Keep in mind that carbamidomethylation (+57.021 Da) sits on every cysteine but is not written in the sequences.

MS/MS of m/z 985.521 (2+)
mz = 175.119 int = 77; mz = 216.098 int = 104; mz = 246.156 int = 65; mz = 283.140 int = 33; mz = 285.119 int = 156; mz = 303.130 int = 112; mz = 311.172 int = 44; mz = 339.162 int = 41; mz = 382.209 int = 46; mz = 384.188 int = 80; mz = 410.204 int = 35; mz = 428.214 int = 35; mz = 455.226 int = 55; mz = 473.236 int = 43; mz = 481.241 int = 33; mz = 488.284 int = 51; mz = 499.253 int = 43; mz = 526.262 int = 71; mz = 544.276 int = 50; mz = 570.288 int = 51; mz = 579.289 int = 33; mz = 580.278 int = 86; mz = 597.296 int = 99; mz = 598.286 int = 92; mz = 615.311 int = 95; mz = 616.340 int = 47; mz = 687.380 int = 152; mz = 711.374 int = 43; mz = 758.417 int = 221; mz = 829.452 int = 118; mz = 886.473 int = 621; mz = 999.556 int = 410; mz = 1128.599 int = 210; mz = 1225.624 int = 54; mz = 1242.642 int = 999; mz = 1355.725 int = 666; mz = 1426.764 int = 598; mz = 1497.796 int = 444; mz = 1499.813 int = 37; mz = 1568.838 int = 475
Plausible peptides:
#1 TNSVAAAINELGAAAQEIAR, probability 99%
Formula: C82H140N26O30 | Calculated mass: 1969.0229 Da | Intensity explained: 92% | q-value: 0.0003 | Precursor neutral mass: 1969.027 Da | Stretches of unproven order: T1-N2, E17-I18
Fragment annotation: y12 at 1242.64; y13 at 1355.73; y9 at 886.47; y14 at 1426.76; y16 at 1568.84; y15 at 1497.80; y10 at 999.56; y7 at 758.42; y11 at 1128.60; b3-H2O at 285.12; y6 at 687.38; y8 at 829.45; b3 at 303.13; b2 at 216.10; b7-H2O at 597.30; b7 at 615.31; b7-NH3 at 598.29; b4-H2O at 384.19; y1 at 175.12; b6-H2O at 526.26; y2 at 246.16; b5-H2O at 455.23; y12-NH3 at 1225.62; y4 at 488.28; b6 at 544.28; y5 at 616.34; b5 at 473.24; AINE internal at 428.21

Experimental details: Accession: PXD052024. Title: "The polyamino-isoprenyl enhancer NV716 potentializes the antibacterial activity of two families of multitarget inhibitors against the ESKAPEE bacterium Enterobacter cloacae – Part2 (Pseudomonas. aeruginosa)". This one is from Pseudomonas aeruginosa BWHPSA046. Recorded for this sample: strain: PAO1; material: total cell lysate; extract: streptavidin enrichment of desthiobiotin-clicked proteins. The protein sample was treated with trypsin for digestion. Instrument = Q Exactive Plus. The peak lists were processed by MaxQuant, which moves fragments of known charge to their 1+ m/z.